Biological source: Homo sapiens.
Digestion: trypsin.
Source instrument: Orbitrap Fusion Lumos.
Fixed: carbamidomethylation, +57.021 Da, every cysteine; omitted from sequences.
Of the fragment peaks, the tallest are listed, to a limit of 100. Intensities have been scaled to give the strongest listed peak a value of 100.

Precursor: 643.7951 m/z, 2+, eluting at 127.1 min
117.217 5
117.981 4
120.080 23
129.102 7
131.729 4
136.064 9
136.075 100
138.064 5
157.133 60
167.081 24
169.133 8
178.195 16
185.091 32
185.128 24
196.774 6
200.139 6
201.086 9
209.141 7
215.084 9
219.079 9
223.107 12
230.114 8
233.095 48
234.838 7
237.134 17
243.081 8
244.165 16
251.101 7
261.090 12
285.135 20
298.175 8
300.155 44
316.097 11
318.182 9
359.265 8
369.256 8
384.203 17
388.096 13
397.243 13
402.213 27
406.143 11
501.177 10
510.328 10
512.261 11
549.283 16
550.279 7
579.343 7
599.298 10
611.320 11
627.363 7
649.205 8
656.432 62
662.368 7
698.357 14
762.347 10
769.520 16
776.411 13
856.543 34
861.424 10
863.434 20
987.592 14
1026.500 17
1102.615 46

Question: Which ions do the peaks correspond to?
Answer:
120.08 immonium F
136.08 immonium Y
233.10 a2
243.08 b2-H2O
261.09 b2
384.20 y3-H2O
402.21 y3
406.14 b3-H2O
512.26 NIFH internal
549.28 y4
662.37 y5
776.41 y6
863.43 y7
1026.50 y8

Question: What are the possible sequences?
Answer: EMYSNIFHVF [firm, 99%]

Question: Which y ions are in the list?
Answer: y3, y4, y5, y6, y7 and y8.

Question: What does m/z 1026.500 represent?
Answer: m/z 1026.500 = y8; the last 8 residues (YSNIFHVF), charge 1+.

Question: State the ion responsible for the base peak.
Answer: m/z 136.075 is labelled immonium Y, which refers to the immonium ion of tyrosine.

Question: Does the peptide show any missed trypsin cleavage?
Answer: Missed sites: 0.